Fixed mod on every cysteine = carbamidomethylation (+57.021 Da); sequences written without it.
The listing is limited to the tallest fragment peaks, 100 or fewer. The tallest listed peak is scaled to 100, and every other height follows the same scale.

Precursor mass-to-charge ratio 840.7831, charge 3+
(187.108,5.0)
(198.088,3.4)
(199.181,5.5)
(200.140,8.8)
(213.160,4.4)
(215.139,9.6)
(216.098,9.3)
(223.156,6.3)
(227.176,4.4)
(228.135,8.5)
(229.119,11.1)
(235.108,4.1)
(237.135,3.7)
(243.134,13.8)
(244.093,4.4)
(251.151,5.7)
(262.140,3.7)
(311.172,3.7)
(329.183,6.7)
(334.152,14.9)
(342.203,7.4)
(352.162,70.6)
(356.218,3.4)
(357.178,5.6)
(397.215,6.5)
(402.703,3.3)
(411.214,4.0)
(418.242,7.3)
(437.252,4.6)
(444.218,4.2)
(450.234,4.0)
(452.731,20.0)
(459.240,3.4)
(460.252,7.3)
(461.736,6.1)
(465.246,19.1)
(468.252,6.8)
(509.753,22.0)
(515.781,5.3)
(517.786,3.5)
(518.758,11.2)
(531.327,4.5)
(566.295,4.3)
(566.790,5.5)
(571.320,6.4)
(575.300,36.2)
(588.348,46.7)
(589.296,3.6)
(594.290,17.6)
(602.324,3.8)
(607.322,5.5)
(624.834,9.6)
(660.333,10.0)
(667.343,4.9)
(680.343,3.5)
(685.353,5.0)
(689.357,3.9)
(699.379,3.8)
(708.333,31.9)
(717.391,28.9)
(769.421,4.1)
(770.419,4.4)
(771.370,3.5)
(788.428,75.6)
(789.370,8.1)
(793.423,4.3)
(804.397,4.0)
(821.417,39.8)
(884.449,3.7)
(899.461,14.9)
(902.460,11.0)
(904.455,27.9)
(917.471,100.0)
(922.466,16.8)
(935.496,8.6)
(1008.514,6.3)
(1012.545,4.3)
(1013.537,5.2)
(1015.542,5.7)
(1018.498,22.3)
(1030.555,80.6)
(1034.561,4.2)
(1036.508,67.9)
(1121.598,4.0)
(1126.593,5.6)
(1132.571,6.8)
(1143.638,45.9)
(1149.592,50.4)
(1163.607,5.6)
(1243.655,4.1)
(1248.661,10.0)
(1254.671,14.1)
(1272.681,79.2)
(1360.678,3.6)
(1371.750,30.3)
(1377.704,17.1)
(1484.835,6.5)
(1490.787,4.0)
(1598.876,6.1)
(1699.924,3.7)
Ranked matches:
  DVHIENLTNLVELLEAEGLRDK (secure)
Mods: none
Molecular formula: C109H182N30O38
Explained intensity: 91%
Bond coverage: 19 of 21
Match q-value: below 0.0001
Residues whose order the peaks leave open: D1-V2, D21-K22
Marked peaks: a(2) (187.108), TN-H2O internal (198.088), LL-CO internal (199.181), NL-CO internal (200.140), LV internal (213.160), LT internal (215.139), TN internal (216.098), HI-CO internal (223.156), LL internal (227.176), NL internal (228.135), VE internal (229.119), VH internal (237.135), IE internal (243.134), EN internal (244.093), HI internal (251.151), y(2) (262.140), NLT-H2O internal (311.172), NLT internal (329.183), b(3)-H2O (334.152), LVE internal (342.203), b(3) (352.162), ELL internal (356.218), IEN internal (357.178), b(7)-NH3(2+) (402.703), b(7)(2+) (411.214), y(3) (418.242), a(4) (437.252), y(8)-H2O(2+) (450.234), b(8)-H2O(2+) (452.731), y(8)(2+) (459.240), b(8)(2+) (461.736), b(4) (465.246), b(9)-H2O(2+) (509.753), y(9)(2+) (515.781), b(9)(2+) (518.758), y(4) (531.327), b(10)-H2O(2+) (566.295), b(10)-NH3(2+) (566.790), y(5)-NH3 (571.320), b(10)(2+) (575.300), y(5) (588.348), b(5) (594.290), b(11)(2+) (624.834), b(12)(2+) (689.357), y(6)-H2O (699.379), b(6) (708.333), y(6) (717.391), y(20)(3+) (769.421), y(7)-H2O (770.419), y(7) (788.428), a(7) (793.423), b(7)-NH3 (804.397), b(7) (821.417), y(8)-H2O (899.461), b(8)-H2O (904.455), y(8) (917.471), b(8) (922.466), a(9) (1008.514), y(9)-H2O (1012.545), y(9)-NH3 (1013.537), b(9)-H2O (1018.498), y(9) (1030.555), b(9) (1036.508), b(20)-NH3(2+) (1121.598), b(10)-NH3 (1132.571), y(10) (1143.638), b(10) (1149.592), b(11) (1248.661), y(11)-H2O (1254.671), y(11) (1272.681), b(12)-NH3 (1360.678), y(12) (1371.750), b(12) (1377.704), y(13) (1484.835), b(13) (1490.787), y(14) (1598.876), y(15) (1699.924)

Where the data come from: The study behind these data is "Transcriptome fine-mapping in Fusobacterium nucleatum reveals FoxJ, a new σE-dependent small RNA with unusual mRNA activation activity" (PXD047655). organism=Fusobacterium nucleatum subsp. nucleatum ATCC 23726. The sample: strain: ATCC 23726; material: cells; genome: NZ_CP028109.1. For digestion, trypsin was used. Precursors were fragmented using HCD; instrument: Orbitrap Fusion.